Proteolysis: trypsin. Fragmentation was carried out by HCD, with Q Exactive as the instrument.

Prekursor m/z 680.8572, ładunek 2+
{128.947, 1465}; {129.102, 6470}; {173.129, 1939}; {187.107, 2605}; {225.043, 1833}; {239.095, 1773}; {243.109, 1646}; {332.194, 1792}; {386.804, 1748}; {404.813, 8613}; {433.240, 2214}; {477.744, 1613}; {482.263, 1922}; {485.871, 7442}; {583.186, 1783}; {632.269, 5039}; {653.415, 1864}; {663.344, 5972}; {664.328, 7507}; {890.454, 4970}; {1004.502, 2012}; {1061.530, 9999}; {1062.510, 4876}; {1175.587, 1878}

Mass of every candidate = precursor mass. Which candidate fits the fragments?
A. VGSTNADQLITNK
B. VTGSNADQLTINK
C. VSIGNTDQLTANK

C, sequence VSIGNTDQLTANK. How many b and y ions match? 0 for A, 0 for B and 6 for C.

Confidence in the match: near certain
Labelled peaks: 129.102 -> y_1-H2O | 187.107 -> b_2 | 332.194 -> y_3 | 433.240 -> y_4 | 890.454 -> y_8 | 1004.502 -> y_9 | 1061.530 -> y_10